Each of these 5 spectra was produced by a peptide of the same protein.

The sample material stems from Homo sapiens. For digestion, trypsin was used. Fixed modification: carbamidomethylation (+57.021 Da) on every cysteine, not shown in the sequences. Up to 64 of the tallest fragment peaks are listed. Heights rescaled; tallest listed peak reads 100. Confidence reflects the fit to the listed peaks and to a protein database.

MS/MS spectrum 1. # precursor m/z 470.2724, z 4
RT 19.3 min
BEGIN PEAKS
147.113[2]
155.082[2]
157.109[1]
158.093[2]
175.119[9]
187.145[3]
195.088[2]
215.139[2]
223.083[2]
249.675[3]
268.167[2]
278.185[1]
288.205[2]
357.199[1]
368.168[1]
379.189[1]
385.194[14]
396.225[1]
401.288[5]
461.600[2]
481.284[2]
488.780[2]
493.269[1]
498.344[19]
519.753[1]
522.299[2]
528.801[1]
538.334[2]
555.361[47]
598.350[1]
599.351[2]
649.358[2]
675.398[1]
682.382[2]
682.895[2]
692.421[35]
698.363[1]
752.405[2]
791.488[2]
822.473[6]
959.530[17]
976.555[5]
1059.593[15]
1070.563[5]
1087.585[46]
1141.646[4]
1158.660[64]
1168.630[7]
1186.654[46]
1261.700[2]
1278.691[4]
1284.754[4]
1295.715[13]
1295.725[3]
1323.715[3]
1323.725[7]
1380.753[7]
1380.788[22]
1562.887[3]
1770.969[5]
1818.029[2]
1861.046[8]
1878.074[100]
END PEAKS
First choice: RGGNLPARHQVHGPLLR
Chance of being right: 0.99
Fragment ions: 155.082 internal GP; 157.109 y1-H2O; 158.093 y1-NH3; 175.119 y1; 195.088 internal HG; 249.675 y4 2+; 268.167 internal GPL; 278.185 y5 2+; 288.205 y2; 357.199 a4; 368.168 b4-NH3; 385.194 b4; 396.225 b11 3+; 401.288 y3; 493.269 b14 3+; 498.344 y4; 528.801 y9 2+; 538.334 y5-NH3; 555.361 y5; 598.350 y10-NH3 2+; 675.398 y6-NH3; 682.382 y12-NH3 2+; 692.421 y6; 791.488 y7; 822.473 b8; 959.530 b9; 1059.593 a10; 1070.563 b10-NH3; 1087.585 b10; 1158.660 a11; 1168.630 b11-H2O; 1186.654 b11; 1295.725 a12; 1323.715 b12; 1380.753 b13; 1380.788 y12; 1878.074 precursor

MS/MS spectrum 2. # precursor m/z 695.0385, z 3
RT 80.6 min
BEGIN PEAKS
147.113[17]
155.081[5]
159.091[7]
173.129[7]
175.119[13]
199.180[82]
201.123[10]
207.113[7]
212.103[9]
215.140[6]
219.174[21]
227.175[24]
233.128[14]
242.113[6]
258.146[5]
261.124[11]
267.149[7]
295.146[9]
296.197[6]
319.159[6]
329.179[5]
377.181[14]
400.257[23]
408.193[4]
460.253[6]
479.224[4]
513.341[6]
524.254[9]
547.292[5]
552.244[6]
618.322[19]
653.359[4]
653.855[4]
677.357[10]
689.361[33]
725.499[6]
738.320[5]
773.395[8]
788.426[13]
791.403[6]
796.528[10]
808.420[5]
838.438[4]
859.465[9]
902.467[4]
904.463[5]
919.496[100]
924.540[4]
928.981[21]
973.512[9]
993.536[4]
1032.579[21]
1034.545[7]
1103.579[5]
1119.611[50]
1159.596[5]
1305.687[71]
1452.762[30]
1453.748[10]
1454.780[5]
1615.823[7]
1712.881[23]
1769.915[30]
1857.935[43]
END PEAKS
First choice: LLSGPYFWSLPSRFLGDK
Chance of being right: 0.99
Fragment ions: 147.113 y1; 155.081 internal GP; 159.091 Imm-W; 173.129 internal LS-CO; 199.180 a2; 201.123 internal LS; 227.175 b2; 233.128 internal PY-CO; 242.113 internal SGP; 258.146 internal LSG; 261.124 internal PY; 296.197 b3-H2O; 319.159 y3; 408.193 internal PYF; 460.253 y8 2+; 653.359 y11 2+; 689.361 precursor-NH3 3+; 808.420 y13 2+; 902.467 y8-NH3; 919.496 y8; 928.981 y16 2+; 1032.579 y9; 1119.611 y10; 1305.687 y11; 1452.762 y12; 1615.823 y13; 1712.881 y14; 1769.915 y15

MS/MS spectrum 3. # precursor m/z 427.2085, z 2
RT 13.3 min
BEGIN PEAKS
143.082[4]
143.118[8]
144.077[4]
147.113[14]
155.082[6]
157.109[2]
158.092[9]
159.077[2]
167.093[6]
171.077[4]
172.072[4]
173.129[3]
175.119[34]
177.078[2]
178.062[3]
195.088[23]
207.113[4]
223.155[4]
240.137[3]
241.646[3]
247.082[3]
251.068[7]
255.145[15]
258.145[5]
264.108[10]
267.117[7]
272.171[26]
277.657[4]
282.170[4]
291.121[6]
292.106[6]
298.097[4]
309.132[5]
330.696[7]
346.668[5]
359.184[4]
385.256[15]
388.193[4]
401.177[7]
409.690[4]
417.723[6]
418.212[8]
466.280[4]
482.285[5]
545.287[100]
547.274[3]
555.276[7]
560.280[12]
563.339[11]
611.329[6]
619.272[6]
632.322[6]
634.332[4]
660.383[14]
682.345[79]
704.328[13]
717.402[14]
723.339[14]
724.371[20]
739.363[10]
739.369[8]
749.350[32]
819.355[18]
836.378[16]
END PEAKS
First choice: NGHCIPR
Chance of being right: 0.99
Fragment ions: 144.077 a2; 157.109 y1-H2O; 158.092 y1-NH3; 167.093 internal GH-CO; 172.072 b2; 175.119 y1; 195.088 internal GH; 255.145 y2-NH3; 272.171 y2; 291.121 b3-H2O; 292.106 b3-NH3; 298.097 internal HC; 309.132 b3; 385.256 y3; 545.287 y4; 682.345 y5; 739.369 y6

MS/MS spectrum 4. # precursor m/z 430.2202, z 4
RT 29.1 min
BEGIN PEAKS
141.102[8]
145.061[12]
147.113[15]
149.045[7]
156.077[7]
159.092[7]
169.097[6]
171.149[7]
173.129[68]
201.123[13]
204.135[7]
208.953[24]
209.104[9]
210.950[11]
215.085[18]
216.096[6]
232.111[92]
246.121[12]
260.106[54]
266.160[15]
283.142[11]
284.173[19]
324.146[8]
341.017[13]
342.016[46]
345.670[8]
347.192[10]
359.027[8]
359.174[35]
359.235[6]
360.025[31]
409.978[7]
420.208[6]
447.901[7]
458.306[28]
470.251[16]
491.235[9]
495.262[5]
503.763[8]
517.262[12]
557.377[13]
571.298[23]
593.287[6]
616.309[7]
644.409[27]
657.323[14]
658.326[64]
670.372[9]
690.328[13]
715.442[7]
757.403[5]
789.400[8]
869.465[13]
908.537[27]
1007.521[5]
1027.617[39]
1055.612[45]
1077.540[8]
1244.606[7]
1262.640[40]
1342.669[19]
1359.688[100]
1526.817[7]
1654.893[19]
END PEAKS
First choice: CVVPGQAHAQVTWHK
Chance of being right: 0.99
Fragment ions: 147.113 y1; 159.092 Imm-W; 232.111 a2; 260.106 b2; 266.160 y2-H2O; 283.142 internal PGQ; 284.173 y2; 359.174 b3; 470.251 y3; 491.235 internal PGQAH; 503.763 y8 2+; 571.298 y4; 616.309 b12-NH3 2+; 670.372 y5; 869.465 y7; 1262.640 y11; 1342.669 y12-NH3; 1359.688 y12

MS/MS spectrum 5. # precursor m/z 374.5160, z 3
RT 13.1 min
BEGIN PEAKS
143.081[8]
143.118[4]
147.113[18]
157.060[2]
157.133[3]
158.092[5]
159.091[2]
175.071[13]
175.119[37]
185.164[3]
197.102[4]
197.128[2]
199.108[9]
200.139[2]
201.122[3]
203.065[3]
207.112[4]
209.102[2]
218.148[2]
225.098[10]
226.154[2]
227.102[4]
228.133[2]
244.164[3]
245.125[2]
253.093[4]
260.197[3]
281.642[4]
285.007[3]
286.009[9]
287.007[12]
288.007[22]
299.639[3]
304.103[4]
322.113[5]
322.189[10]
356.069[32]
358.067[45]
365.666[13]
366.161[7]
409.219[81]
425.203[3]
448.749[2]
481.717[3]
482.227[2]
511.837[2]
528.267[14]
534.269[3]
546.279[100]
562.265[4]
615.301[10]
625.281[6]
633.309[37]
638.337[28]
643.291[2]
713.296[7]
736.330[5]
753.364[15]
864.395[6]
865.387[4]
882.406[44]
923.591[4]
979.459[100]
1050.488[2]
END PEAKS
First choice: AAPEDSGRYR
Chance of being right: 0.99
Fragment ions: 143.081 b2; 158.092 y1-NH3; 175.119 y1; 481.717 y8-NH3 2+; 638.337 y5; 736.330 y6-NH3; 753.364 y6; 864.395 y7-H2O; 865.387 y7-NH3; 882.406 y7; 979.459 y8; 1050.488 y9

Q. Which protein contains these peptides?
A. Basement membrane-specific heparan sulfate proteoglycan core protein (HSPG2, P98160).